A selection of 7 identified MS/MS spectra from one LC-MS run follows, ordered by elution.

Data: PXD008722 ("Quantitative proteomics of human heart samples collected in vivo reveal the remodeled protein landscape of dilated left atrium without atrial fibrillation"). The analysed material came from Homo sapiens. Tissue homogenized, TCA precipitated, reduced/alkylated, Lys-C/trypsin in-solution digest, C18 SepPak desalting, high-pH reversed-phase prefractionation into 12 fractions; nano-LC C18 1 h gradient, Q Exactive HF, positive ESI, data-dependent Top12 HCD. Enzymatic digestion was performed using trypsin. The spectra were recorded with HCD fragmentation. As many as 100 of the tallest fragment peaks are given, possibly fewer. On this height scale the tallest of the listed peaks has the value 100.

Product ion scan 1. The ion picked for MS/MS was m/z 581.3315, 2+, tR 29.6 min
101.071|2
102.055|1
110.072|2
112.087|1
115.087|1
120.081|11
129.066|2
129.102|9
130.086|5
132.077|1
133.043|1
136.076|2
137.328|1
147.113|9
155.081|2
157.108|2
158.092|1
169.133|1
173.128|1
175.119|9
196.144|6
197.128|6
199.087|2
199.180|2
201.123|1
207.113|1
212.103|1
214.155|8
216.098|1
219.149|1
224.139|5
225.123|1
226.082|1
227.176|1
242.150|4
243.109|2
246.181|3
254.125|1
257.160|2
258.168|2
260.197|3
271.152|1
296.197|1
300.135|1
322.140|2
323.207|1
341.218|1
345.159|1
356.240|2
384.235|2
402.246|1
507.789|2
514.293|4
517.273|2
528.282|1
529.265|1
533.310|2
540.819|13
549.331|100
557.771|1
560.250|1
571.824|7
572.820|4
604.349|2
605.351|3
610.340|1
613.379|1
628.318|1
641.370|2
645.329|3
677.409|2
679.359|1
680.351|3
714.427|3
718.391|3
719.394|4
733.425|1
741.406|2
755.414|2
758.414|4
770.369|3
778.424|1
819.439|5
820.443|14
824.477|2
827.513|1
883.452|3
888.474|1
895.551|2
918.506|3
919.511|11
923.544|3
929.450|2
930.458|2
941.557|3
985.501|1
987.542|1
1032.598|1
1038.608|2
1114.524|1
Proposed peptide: RNIPM(+15.99)LFVR, 0.90
Bond coverage: 6 of 8
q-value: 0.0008
Species: Homo sapiens
Order taken from the database: R1-N2, P4-M5
Assigned peaks:
ion	m/z
precursor-CH4SO 2+	549.331
imm(F)	120.081
y1	175.119
precursor-NH3 2+	572.820
y8-CH4SO	941.557
y6-CH4SO	714.427
b8-CH4SO	923.544
b7-CH4SO	824.477
a3	356.240
y1-H2O	157.108
b6-CH4SO	677.409
y2-NH3	257.160
b6	741.406
b3	384.235
b5	628.318
y6	778.424
y7-CH4SO	827.513
y1-NH3	158.092
b2-NH3	254.125
b7	888.474
imm(R-NH3)	112.087
b8	987.542
b2	271.152

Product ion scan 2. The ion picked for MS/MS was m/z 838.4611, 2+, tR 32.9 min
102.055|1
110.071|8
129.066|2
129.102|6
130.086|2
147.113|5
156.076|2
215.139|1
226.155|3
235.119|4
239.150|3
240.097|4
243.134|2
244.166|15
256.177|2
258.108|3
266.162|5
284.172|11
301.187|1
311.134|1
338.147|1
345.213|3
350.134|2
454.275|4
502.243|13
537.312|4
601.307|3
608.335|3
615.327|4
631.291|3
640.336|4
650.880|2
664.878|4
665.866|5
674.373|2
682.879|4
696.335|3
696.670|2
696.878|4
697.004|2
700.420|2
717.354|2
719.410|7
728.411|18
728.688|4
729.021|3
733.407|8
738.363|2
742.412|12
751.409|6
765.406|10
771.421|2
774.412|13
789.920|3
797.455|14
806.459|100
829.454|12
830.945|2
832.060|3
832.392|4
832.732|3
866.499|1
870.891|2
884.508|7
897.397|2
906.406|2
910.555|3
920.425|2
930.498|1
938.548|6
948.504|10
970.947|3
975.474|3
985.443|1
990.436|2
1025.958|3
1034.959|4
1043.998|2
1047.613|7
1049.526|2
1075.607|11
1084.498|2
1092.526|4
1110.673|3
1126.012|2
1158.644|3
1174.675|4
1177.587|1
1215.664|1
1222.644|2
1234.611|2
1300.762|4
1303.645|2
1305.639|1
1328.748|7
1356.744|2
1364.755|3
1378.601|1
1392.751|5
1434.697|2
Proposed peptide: VRMDLLPLHM(+15.99)GLHK, 0.99
Bond coverage: 10 of 13
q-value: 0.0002
Species: Homo sapiens
Order taken from the database: V1-R2, M3-D4, P7-L8
Assigned peaks:
ion	m/z
precursor-CH4SO 2+	806.459
b6	728.411
b4	502.243
precursor-H2O 2+	829.454
y2	284.172
b9	1075.607
b13 2+	765.406
y8	948.504
imm(H)	110.071
y8-CH4SO	884.508
b12-CH4SO	1328.748
a9	1047.613
b8	938.548
y1-H2O	129.102
y1	147.113
y2-H2O	266.162
b12	1392.751
b5	615.327
b11 2+	640.336
y10	1174.675
y4	454.275
y5-CH4SO	537.312
b12 2+	696.878
a12	1364.755
y10-CH4SO	1110.673
b2-NH3	239.150
b10-CH4SO	1158.644
a8	910.555
y5	601.307
a6	700.420
b2	256.177
y1-NH3	130.086
y6-CH4SO	674.373
b10	1222.644
y12-CH4SO	1356.744
b11-CH4SO	1215.664

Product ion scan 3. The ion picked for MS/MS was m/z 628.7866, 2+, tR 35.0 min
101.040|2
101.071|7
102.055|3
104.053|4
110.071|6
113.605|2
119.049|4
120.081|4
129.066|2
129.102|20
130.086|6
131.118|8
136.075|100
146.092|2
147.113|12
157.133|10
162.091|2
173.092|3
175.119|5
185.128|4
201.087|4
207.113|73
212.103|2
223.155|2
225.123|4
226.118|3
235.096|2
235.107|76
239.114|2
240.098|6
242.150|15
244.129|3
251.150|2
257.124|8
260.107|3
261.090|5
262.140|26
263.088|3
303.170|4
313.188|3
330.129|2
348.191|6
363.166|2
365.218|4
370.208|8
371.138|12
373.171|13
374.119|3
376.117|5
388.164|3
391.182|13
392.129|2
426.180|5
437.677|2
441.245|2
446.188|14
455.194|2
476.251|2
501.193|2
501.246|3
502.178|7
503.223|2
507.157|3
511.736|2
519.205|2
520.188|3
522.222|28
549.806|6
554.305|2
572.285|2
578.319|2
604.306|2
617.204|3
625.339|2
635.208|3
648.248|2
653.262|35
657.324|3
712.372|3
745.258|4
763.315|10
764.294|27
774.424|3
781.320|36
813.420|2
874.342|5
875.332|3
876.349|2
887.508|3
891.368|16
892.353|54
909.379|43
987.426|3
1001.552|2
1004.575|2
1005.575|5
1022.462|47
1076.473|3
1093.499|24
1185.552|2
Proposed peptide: YAIQQMMEDK, 0.99
Bond coverage: 9 of 9
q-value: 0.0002
Species: Homo sapiens
Order taken from the database: none
Assigned peaks:
ion	m/z
imm(Y)	136.075
b2	235.107
a2	207.113
y7-NH3	892.353
y8	1022.462
y7	909.379
y6	781.320
y5	653.262
y4	522.222
y6-NH3	764.294
y2	262.140
y9	1093.499
y1-H2O	129.102
y7-H2O	891.368
IQ internal	242.150
y7-H2O 2+	446.188
y3-H2O	373.171
y3	391.182
y1	147.113
y6-H2O	763.315
AI-CO internal	157.133
IQQ internal	370.208
QQ internal	257.124
imm(Q)	101.071
b3	348.191
y1-NH3	130.086
ME internal	261.090
MED internal	376.117
imm(M)	104.053
AI internal	185.128
QQM internal	388.164
y2-H2O	244.129
MMED internal	507.157
IQQM internal	501.246
MME-H2O internal	374.119
y9-NH3	1076.473
QM internal	260.107
QMME internal	520.188
AIQ internal	313.188
MM internal	263.088
imm(E)	102.055
y8 2+	511.736
MME internal	392.129
b4	476.251
QQMM internal	519.205
b5	604.306
AIQQ internal	441.245
y8-NH3 2+	503.223
y7 2+	455.194

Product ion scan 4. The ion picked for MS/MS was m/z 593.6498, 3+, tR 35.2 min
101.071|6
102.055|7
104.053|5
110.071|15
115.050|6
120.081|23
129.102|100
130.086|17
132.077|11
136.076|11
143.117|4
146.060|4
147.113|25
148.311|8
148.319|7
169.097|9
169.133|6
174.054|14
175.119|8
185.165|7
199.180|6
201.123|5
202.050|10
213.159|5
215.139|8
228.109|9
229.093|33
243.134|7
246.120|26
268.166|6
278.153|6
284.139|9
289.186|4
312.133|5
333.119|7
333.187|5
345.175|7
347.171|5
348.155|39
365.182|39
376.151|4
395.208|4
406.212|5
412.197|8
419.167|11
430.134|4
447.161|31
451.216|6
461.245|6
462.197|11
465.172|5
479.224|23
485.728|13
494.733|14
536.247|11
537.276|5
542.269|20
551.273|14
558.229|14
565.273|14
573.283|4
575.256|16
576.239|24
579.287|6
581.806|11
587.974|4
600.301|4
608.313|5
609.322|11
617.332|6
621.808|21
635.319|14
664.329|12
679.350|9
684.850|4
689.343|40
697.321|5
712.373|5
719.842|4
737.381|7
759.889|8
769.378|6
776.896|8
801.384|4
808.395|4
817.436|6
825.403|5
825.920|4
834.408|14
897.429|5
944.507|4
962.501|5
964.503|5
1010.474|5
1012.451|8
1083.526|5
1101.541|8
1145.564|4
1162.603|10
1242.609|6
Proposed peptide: KLVM(+15.99)EPTFKPWQMK, 0.99
Bond coverage: 10 of 13
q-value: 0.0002
Species: Homo sapiens
Order taken from the database: M4-E5, P6-T7, P10-W11
Assigned peaks:
ion	m/z
y1-H2O	129.102
y5	689.343
y1	147.113
imm(F)	120.081
y1-NH3	130.086
y9 2+	581.806
y9	1162.603
PWQ internal	412.197
imm(E)	102.055
y12-CH4SO 2+	737.381
y5 2+	345.175
b5	617.332
y12 2+	769.378
imm(Q)	101.071
y2	278.153
y6	817.436
b8	962.501
y7	964.503
y3	406.212
imm(M)	104.053
b5-NH3	600.301
VM(+15.99)E internal	376.151
b13-NH3 2+	808.395
precursor-NH3 3+	587.974
y11 2+	719.842
y13 2+	825.920

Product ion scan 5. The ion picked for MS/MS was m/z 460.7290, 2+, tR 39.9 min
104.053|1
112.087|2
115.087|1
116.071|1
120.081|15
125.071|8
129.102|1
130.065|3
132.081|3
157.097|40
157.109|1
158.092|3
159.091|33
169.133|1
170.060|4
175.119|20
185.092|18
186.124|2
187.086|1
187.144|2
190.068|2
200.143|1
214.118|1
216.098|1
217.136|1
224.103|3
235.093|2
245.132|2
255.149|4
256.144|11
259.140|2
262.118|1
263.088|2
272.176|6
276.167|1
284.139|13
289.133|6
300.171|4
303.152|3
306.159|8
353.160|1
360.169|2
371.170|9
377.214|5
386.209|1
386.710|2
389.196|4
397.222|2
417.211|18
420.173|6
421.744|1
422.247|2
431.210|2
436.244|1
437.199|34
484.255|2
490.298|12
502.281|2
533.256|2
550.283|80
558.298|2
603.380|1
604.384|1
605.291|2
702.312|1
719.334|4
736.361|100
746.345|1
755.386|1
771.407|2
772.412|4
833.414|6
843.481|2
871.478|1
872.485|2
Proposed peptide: SPWLMMR, 0.99
Bond coverage: 6 of 6
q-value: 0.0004
Species: Homo sapiens
Order taken from the database: none
Assigned peaks:
ion	m/z
y5	736.361
y4	550.283
a2	157.097
y3	437.199
imm(W)	159.091
y1	175.119
y6 2+	417.211
b2	185.092
PW internal	284.139
PW-CO internal	256.144
b3	371.170
y2	306.159
y3-NH3	420.173
y2-NH3	289.133
WL-CO internal	272.176
y6	833.414
WL internal	300.171
y5-NH3	719.334
y1-NH3	158.092
y4-NH3	533.256
PWL internal	397.222
imm(R-NH3)	112.087
y5-NH3 2+	360.169
b4	484.255
LM internal	245.132
MM internal	263.088
MM-CO internal	235.093
WLM internal	431.210
b3-H2O	353.160
LM-CO internal	217.136
imm(M)	104.053
y1-H2O	157.109
Probable co-eluting peptide: RKGTDVNVFNTILTTR, 4+, precursor 459.51. Ions: y2 276.167, y3 377.214, y4 490.298, b5 558.298, y5 603.380, b7 771.407

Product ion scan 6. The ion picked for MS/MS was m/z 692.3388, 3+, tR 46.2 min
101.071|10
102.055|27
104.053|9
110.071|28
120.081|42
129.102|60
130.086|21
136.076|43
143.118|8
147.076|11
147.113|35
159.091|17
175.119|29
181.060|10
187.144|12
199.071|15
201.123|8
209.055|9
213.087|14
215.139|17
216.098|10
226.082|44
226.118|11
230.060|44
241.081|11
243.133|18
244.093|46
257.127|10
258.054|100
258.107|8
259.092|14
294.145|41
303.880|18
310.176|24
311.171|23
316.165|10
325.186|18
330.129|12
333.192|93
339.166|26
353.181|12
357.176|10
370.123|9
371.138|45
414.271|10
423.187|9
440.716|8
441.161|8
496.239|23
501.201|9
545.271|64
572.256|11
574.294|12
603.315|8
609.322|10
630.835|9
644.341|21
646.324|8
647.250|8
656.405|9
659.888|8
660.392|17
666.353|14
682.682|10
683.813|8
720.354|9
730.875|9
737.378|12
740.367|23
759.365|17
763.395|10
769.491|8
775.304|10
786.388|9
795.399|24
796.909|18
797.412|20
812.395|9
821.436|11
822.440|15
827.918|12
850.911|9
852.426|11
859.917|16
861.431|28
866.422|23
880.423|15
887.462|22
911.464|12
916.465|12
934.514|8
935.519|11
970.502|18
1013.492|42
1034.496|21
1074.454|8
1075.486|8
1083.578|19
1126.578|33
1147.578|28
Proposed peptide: ENLEEEAIIM(+15.99)KDVPDWK, 0.99
Bond coverage: 14 of 16
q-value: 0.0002
Species: Homo sapiens
Order taken from the database: E1-N2, P14-D15
Assigned peaks:
ion	m/z
y2	333.192
y4	545.271
y1-H2O	129.102
b2	244.093
b2-H2O	226.082
y1	147.113
y9	1147.578
a1	102.055
b3-H2O	339.166
y13 2+	795.399
y7	887.462
y5	644.341
y1-NH3	130.086
y8	1034.496
y9-CH4SO	1083.578
y8-CH4SO	970.502
imm(W)	159.091
y6	759.365
y14 2+	859.917
y11 2+	666.353
EEA internal	330.129
y9 2+	574.294
y14-CH4SO 2+	827.918
y15 2+	916.465
y13-CH4SO 2+	763.395
b3	357.176
y2-NH3	316.165
a2	216.098
y12 2+	730.875
y14-H2O 2+	850.911
imm(M)	104.053
y10 2+	630.835
y13-H2O 2+	786.388

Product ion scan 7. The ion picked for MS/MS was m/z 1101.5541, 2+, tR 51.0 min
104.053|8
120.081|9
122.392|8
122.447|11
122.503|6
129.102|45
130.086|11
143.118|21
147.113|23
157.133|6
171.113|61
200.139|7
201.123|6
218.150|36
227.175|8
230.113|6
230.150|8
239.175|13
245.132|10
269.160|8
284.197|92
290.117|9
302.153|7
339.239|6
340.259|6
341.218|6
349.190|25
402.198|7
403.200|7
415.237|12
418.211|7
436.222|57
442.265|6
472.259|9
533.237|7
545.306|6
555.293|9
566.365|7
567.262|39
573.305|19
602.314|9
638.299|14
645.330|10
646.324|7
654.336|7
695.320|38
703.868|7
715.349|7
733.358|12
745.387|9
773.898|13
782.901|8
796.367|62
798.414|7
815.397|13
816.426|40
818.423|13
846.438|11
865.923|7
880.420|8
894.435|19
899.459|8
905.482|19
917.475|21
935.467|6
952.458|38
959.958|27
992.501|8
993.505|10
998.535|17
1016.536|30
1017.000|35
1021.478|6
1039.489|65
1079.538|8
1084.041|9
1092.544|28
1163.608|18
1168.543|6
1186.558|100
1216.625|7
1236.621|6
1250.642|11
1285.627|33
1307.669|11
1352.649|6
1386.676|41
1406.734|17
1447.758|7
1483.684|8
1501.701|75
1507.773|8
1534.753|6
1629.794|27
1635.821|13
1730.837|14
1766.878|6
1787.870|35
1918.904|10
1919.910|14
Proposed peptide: AVLMGTKDTVFSGVTGAMSMAK, 0.99
Bond coverage: 20 of 21
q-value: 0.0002
Species: Homo sapiens
Order taken from the database: A1-V2
Assigned peaks:
ion	m/z
y12	1186.558
b3	284.197
y15	1501.701
y11	1039.489
y8	796.367
b2	171.113
y4	436.222
y1-H2O	129.102
y14	1386.676
b8	816.426
y5	567.262
y7	695.320
y10	952.458
y2	218.150
y18	1787.870
y13	1285.627
b10	1016.536
precursor-H2O 2+	1092.544
y19 2+	959.958
y16	1629.794
y3	349.190
y1	147.113
a2	143.118
b9	917.475
y18 2+	894.435
b6	573.305
b11	1163.608
b14	1406.734
b10-H2O	998.535
y6	638.299
y19 isotope	1919.910
y17	1730.837
y16 2+	815.397
b16-H2O 2+	773.898
b17 2+	818.423
b4	415.237
y1-NH3	130.086
b12	1250.642
b13	1307.669
y19	1918.904
b13-H2O 2+	645.330
LM internal	245.132
imm(F)	120.081
b5	472.259
b6-H2O	555.293
b15-H2O 2+	745.387
MGT internal	290.117
b9-H2O	899.459
b15	1507.773
y15-H2O	1483.684
TK internal	230.150
b16 2+	782.901
imm(M)	104.053
y17 2+	865.923
y4-H2O	418.211
LMG internal	302.153
b8-H2O	798.414
y2-H2O	200.139
LMGT internal	403.200
b13 2+	654.336
GTKD internal	402.198
b14 2+	703.868
y2-NH3	201.123
b18	1766.878
y11-H2O	1021.478
TGA internal	230.113
y12-H2O	1168.543